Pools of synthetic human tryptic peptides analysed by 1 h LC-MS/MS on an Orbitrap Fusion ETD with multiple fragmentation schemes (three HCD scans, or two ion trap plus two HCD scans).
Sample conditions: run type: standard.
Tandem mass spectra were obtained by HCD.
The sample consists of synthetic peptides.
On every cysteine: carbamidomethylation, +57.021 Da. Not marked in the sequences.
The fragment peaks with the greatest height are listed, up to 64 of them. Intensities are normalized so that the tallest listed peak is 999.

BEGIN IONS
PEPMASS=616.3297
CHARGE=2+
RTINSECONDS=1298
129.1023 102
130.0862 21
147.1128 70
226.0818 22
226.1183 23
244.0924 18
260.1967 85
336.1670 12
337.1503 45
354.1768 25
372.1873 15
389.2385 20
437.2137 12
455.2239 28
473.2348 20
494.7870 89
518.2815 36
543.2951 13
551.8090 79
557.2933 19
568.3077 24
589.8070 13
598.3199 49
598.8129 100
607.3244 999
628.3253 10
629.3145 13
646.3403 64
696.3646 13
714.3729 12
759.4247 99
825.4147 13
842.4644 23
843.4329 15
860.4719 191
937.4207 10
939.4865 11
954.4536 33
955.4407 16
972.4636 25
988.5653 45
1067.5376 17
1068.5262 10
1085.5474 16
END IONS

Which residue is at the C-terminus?
It is lysine (K).

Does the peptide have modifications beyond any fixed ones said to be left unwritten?
No, none.

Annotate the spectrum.
147.1128 -> y1; 260.1967 -> y2; 389.2385 -> y3; 518.2815 -> y4; 646.3403 -> y5; 759.4247 -> y6; 860.4719 -> y7; 988.5653 -> y8; 494.7870 -> y8^2; 551.8090 -> y9^2; 244.0924 -> b2; 372.1873 -> b3; 473.2348 -> b4; 714.3729 -> b6; 972.4636 -> b8; 1085.5474 -> b9; 129.1023 -> y1-H2O; 130.0862 -> y1-NH3; 628.3253 -> y5-H2O; 629.3145 -> y5-NH3; 842.4644 -> y7-H2O; 543.2951 -> y9-NH3^2; 226.0818 -> b2-H2O; 354.1768 -> b3-H2O; 455.2239 -> b4-H2O; 568.3077 -> b5-H2O; 696.3646 -> b6-H2O; 825.4147 -> b7-H2O; 954.4536 -> b8-H2O; 955.4407 -> b8-NH3; 1067.5376 -> b9-H2O; 1068.5262 -> b9-NH3; 607.3244 -> precursor-H2O^2

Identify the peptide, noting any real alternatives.
ENKTLQEEIK
Probability correct: 99%

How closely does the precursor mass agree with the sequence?
m/z (calc) = 616.3301; error = -0.6 ppm.

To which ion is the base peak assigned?
The peak at m/z 607.3244 comes from precursor-H2O^2, that is, the whole peptide after loss of water.